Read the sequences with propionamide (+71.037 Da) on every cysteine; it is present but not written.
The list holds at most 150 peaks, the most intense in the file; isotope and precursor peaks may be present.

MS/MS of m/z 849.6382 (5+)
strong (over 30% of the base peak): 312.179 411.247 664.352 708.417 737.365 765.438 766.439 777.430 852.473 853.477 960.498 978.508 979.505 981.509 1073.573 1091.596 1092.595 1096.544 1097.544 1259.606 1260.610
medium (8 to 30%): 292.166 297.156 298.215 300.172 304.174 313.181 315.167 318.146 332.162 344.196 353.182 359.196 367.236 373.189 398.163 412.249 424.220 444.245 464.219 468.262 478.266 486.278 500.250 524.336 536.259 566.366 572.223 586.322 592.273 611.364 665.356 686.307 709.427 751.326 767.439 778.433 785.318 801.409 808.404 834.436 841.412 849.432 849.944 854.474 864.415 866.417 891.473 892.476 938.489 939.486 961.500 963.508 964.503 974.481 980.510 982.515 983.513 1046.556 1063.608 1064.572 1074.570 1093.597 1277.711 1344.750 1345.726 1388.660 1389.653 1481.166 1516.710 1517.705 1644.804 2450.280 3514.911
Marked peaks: 292.166 b2, 298.215 internal-ILA, 300.172 internal-WI, 312.179 y2, 313.181 y2 iso1, 315.167 internal-IGGS, 344.196 internal-SKQ, 359.196 internal-ASLS, 373.189 internal-SVW, 411.247 y3, 412.249 y3 iso1, 464.219 internal-STFQ, 478.266 b4, 524.336 y4, 611.364 y5, 664.352 b5, 665.356 b5 iso1, 686.307 y12-NH3²⁺, 708.417 y6, 709.427 y6 iso1, 765.438 y7, 766.439 y7 iso1, 767.439 y7 iso2, 777.430 b6, 778.433 b6 iso1, 852.473 y8, 853.477 y8 iso1, 854.474 y8 iso2, 866.417 y15²⁺, 891.473 b8, 892.476 b8 iso1, 960.498 b9-H2O, 961.500 b9-H2O iso1, 963.508 y9-H2O, 964.503 y9-H2O iso1, 978.508 b9, 979.505 b9 iso1, 980.510 b9 iso2, 981.509 y9, 982.515 y9 iso1, 983.513 y9 iso2, 1073.573 b10-H2O, 1074.570 b10-H2O iso1, 1091.596 b10, 1092.595 b10 iso1, 1093.597 b10 iso2, 1096.544 y10, 1097.544 y10 iso1, 1259.606 y11, 1260.610 y11 iso1, 1344.750 b13-H2O, 1345.726 b13-NH3, 1388.660 y12, 1389.653 y12 iso1, 1516.710 y13, 1517.705 y13 iso1, 1644.804 y14
Call: KYSVWIGGSILASLSTFQQM[Oxidation]WISKQEYDESGPSIVHR (confidence 0.90)
Mods: oxidation on M20
Theoretical neutral mass: 4243.1048 Da
Cleavages seen: 21 of 36
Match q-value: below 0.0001
Observed mass: 4243.155 Da
Residues the ladder does not order: K1-Y2, S3-V4, L11-I22, H36-R37

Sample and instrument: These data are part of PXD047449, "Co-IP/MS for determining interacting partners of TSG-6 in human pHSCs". The sample is from Homo sapiens. Sample conditions: material: primary hepatic stellate cells; treatment: vehicle (PBS); time: 1 h; extract: anti-His tag co-immunoprecipitation. enzyme=trypsin. Precursors were fragmented using HCD; instrument: Orbitrap Fusion.